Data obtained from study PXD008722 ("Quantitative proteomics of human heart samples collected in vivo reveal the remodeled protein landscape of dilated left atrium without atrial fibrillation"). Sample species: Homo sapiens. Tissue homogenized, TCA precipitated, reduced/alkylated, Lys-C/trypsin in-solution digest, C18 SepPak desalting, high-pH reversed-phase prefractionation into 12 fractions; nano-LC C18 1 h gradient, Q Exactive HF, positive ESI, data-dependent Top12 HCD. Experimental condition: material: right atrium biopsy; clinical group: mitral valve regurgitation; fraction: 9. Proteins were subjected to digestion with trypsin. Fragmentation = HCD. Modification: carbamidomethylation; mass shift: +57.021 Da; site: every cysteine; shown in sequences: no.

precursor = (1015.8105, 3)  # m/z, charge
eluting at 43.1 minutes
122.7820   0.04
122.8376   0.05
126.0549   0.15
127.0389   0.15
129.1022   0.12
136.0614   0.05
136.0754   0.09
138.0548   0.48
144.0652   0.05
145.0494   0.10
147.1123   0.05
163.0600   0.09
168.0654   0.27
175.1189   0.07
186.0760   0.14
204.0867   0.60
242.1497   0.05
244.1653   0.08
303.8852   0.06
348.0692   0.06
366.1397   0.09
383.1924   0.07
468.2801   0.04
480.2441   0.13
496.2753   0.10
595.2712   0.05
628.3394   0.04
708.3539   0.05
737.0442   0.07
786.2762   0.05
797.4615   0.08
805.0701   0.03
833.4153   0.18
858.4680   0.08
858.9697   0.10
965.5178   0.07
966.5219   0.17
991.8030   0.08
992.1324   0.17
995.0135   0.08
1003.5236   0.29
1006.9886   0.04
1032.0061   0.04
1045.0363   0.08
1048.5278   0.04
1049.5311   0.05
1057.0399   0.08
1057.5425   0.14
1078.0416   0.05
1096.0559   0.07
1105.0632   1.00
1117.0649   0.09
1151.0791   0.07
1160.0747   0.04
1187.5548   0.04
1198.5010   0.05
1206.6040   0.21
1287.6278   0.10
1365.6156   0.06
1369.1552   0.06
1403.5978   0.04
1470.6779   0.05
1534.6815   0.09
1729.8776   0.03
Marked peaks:
y1 +K: 147.1123
y4 +AFD: 480.2441
y5 +D: 595.2712
y6 +L: 708.3539
y1-H2O: 129.1022
HexNAc fragment oxonium: 138.0548
HexNAc fragment oxonium: 144.0652
HexNAc-2H2O oxonium: 168.0654
HexNAc-H2O oxonium: 186.0760
HexNAc oxonium: 204.0867
HexHexNAc oxonium: 366.1397
Y1^3: 737.0442
Y0^2: 1003.5236
Y1^2: 1105.0632
Y2^2: 1206.6040
Y3^2: 1287.6278
Best hit: LIDNN(HexNAc2Hex3Fuc1)KTEKEILDAFDK picked at isotope +1, probability 90%
PTMs: an N-glycan of composition HexNAc2Hex3Fuc1 on N5; Monoisotopic mass: 3043.4119 Da; Intensity explained: 51%; Bond coverage: 4 of 16; Organism: Homo sapiens; Order taken from the database: L1-I11, A14-D16